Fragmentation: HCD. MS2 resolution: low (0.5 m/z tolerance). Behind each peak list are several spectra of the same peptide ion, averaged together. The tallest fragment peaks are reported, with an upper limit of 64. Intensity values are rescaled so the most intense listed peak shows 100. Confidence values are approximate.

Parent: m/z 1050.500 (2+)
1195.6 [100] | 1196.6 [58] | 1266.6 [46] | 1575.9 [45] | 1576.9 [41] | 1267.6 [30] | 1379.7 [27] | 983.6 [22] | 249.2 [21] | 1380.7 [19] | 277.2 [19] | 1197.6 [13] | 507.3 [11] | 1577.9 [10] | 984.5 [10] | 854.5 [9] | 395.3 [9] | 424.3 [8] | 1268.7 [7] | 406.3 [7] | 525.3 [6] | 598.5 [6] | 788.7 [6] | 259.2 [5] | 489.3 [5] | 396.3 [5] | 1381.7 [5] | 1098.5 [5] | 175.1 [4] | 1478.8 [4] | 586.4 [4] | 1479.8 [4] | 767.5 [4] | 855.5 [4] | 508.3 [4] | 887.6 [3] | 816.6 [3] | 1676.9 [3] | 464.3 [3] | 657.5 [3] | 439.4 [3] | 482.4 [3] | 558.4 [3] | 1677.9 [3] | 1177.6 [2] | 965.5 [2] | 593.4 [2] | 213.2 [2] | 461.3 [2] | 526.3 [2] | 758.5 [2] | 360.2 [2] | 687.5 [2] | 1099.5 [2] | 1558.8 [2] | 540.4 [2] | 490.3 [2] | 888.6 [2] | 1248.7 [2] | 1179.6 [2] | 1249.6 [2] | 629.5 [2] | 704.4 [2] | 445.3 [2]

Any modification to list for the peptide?
No, there is none to report.

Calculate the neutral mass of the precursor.
Computed: 2098.985 Da. Method: (m/z − 1.00728) × 2.

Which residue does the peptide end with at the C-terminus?
It is arginine (R).

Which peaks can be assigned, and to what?
175.1,y1
249.2,a2
259.2,b2-18
277.2,b2
395.3,y3
406.3,b3-18
424.3,b3
507.3,b4-18 or y4-17
525.3,b4
526.3,b4 M+1
593.4,y5-18
598.5,y11^2
767.5,y7
788.7,y15^2
816.6,b7-18
854.5,y8
855.5,y8 M+1
887.6,b8-18
965.5,y9-18
983.6,y9
984.5,y9 M+1
1098.5,y10
1099.5,y10 M+1
1177.6,y11-18
1195.6,y11
1196.6,y11 M+1
1248.7,y12-18
1266.6,y12
1267.6,y12 M+1
1379.7,y13
1380.7,y13 M+1
1478.8,y14
1479.8,y14 M+1
1575.9,y15
1676.9,y16

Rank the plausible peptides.
EFFTPVLAPDESGVSEGYR, 0.98

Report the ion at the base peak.
m/z 1195.6 represents y11, namely the last 11 residues (PDESGVSEGYR), charge 1+.

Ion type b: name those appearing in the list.
b2, b3 and b4.

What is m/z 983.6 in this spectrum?
Ion: y9. m/z: 983.6. Corresponds to the last 9 residues (ESGVSEGYR), charge 1+.